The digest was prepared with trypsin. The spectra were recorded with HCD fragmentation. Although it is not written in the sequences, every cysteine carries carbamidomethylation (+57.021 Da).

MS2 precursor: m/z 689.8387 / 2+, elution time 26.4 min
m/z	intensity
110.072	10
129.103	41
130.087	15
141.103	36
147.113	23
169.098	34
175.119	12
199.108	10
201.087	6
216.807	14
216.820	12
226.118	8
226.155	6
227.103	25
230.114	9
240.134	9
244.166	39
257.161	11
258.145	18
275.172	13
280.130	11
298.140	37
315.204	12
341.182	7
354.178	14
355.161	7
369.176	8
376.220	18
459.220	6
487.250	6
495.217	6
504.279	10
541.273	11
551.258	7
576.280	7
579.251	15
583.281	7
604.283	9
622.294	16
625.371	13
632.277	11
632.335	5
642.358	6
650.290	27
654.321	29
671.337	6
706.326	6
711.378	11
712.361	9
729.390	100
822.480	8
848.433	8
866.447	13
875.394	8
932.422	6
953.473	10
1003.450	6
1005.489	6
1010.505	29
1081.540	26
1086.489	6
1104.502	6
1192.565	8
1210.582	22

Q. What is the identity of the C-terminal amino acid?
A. K, lysine.

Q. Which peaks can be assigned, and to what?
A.
m/z 729.390: y(6)
m/z 129.103: y(1)-18
m/z 298.140: b(3)
m/z 141.103: a(2)
m/z 169.098: b(2)
m/z 1010.505: y(9)
m/z 654.321: y(12)^2
m/z 650.290: b(7)
m/z 1081.540: y(10)
m/z 227.103: internal-PE
m/z 147.113: y(1)
m/z 1210.582: y(11)
m/z 376.220: y(3)
m/z 258.145: y(2)-17
m/z 622.294: a(7)
m/z 579.251: internal-PEAGSH
m/z 130.087: y(1)-17
m/z 354.178: internal-PQQ
m/z 866.447: y(7)
m/z 275.172: y(2)
m/z 257.161: y(2)-18
m/z 711.378: y(6)-18
m/z 541.273: y(10)^2
m/z 632.277: b(7)-18
m/z 280.130: b(3)-18
m/z 504.279: y(4)
m/z 110.072: Imm-H
m/z 199.108: internal-PE-28
m/z 953.473: y(8)
m/z 712.361: y(6)-17
m/z 230.114: internal-QT
m/z 369.176: b(4)
m/z 226.118: internal-PQ
m/z 1192.565: y(11)-18
m/z 875.394: b(9)
m/z 848.433: y(7)-18
m/z 355.161: internal-PEAG
m/z 583.281: internal-PQQTQ
m/z 341.182: a(4)
m/z 487.250: y(4)-17
m/z 495.217: b(6)-18
m/z 1086.489: b(11)-18
m/z 1104.502: b(11)
m/z 201.087: internal-EA
m/z 632.335: y(5)

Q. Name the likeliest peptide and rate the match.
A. APEAGSHPQQTQK
Probability correct: 99%

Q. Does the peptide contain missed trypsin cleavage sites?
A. No missed cleavages.

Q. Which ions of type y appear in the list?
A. y1, y2, y3, y4, y5, y6, y7, y8, y9, y10, y11 and y12.